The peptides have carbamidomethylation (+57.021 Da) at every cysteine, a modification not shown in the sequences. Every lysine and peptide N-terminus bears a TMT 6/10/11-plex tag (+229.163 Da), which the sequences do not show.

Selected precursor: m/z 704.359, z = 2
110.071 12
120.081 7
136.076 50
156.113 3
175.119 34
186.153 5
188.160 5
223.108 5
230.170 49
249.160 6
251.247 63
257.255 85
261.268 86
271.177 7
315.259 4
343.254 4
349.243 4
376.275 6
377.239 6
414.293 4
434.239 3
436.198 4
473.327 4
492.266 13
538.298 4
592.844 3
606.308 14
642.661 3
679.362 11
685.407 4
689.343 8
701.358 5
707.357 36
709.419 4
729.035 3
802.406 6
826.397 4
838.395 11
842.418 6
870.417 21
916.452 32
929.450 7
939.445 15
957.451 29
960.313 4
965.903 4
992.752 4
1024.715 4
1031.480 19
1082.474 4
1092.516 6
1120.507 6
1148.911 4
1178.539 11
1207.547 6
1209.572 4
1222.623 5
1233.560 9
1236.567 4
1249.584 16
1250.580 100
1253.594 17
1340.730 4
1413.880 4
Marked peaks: 175.119 [y1]; 538.298 [y4]; 701.358 [y5]; 802.406 [y6]; 916.452 [y7]; 1031.480 [y8]; 377.239 [b1]; 492.266 [b2]; 606.308 [b3]; 707.357 [b4]; 870.417 [b5]; 957.451 [b6]; 1120.507 [b7]; 271.177 [y2-NH3]; 434.239 [y3-NH3]; 689.343 [b4-H2O]; 939.445 [b6-H2O]; 349.243 [a1]; 679.362 [a4]; 929.450 [a6]; 1092.516 [a7]; 120.081 [Imm-F]; 136.076 [Imm-Y]; 230.170 [tag ion]
First choice: FDNTYSYIR - 99%
Formula: C62[13C]4H95N14[15N]O19
Theoretical neutral mass: 1406.7033 Da
Intensity explained: 42%
From protein: SEC14-like protein 2 (MGAL_10B039695, A0A8B6CWH3)
Residues: 420-428
Taxon: Mytilus galloprovincialis

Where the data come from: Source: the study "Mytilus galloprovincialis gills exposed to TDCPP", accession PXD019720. Source organism: Mytilus galloprovincialis. Sample conditions: run type: fraction series; material: gills; mixed conditions: control, solvent control (acetone) and TDCPP 10 µg/L at 7 and 28 days; extract: high pH reversed-phase peptide fraction; fraction: fraction 4. The digestion used trypsin. Instrument of acquisition: LTQ Orbitrap Elite.